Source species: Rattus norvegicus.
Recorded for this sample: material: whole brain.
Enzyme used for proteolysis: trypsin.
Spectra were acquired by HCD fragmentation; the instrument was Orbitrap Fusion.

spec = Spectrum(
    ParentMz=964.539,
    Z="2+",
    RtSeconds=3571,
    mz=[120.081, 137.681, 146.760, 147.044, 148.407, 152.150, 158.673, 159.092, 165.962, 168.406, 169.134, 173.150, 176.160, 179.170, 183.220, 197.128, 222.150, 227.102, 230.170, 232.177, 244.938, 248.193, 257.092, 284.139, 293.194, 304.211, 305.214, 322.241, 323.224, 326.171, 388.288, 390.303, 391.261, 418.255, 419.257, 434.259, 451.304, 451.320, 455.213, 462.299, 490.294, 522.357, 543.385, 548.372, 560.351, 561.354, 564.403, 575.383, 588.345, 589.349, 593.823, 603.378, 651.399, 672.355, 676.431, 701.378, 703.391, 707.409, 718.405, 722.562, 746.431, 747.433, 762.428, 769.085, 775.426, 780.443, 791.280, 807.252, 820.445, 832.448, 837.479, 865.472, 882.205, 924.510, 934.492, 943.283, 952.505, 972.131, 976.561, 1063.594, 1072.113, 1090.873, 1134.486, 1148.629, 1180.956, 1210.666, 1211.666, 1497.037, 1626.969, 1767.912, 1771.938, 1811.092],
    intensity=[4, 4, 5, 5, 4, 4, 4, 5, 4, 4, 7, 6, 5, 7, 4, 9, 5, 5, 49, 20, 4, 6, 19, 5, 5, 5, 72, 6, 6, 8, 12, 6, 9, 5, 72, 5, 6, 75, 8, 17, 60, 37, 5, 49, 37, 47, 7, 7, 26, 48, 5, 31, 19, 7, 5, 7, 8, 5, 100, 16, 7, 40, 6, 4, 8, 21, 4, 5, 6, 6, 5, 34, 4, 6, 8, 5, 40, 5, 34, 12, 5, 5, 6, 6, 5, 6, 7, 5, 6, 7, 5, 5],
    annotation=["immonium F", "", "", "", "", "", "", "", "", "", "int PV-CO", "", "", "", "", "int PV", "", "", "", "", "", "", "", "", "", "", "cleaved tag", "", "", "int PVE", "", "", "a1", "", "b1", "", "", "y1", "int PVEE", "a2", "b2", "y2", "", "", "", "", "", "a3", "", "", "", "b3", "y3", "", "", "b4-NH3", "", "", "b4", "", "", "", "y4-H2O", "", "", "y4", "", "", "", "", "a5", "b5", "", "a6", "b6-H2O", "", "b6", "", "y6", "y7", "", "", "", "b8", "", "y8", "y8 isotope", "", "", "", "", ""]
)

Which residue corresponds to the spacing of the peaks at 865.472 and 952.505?
Difference 87.033, in line with serine (S) (residue mass 87.032).

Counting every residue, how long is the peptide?
The peptide is 12 residues long.

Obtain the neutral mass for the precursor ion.
Evaluating 2 × (m/z − 1.00728) gives 1927.063 Da.

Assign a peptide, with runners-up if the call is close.
[+304.2071]-NALDFSPVEEAK[+304.2071]
Assignment confidence: 99%

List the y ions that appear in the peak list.
y1, y2, y3, y4, y6, y7 and y8.

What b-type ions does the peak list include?
b1, b2, b3, b4, b5, b6 and b8.

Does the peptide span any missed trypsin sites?
No site was missed.

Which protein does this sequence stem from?
Ryanodine receptor 3 (Ryr3, A0ABK0LPH6), residues 4585 to 4596 (other genes whose proteins hold it: 2).